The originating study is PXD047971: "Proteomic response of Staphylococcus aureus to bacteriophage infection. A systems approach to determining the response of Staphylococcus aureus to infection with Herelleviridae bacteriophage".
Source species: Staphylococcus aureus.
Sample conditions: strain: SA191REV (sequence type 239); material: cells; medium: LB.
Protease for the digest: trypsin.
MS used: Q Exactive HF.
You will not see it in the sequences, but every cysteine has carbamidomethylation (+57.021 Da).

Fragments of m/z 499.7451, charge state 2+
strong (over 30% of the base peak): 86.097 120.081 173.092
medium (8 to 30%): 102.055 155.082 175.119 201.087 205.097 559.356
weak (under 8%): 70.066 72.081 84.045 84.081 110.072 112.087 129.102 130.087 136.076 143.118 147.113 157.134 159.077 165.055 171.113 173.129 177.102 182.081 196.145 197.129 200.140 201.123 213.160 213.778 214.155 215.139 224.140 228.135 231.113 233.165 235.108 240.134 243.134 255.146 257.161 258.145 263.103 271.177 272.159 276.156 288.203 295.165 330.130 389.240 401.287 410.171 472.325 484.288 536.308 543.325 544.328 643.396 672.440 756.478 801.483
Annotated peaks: 84.045 imm E-H2O, 84.081 imm K-NH3, 86.097 imm L/I, 102.055 imm E, 120.081 imm F, 129.102 y1-H2O+, 130.087 y1-NH3+, 147.113 y1+, 173.092 a2+, 201.087 b2+, 215.139 internal-IE-CO, 235.108 internal-FD-CO, 243.134 internal-IE, 258.145 y2-H2O+, 263.103 internal-FD, 276.156 y2+, 389.240 y3+, 410.171 internal-FDF, 536.308 y4+
Rank 1: AEFDFIEK, high
Calculated monoisotopic mass: 997.4757 Da
Intensity explained: 58%
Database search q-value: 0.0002
Taxon: Staphylococcus aureus
Measured neutral mass: 997.476 Da
Order taken from the database: A1-E2, F3-D4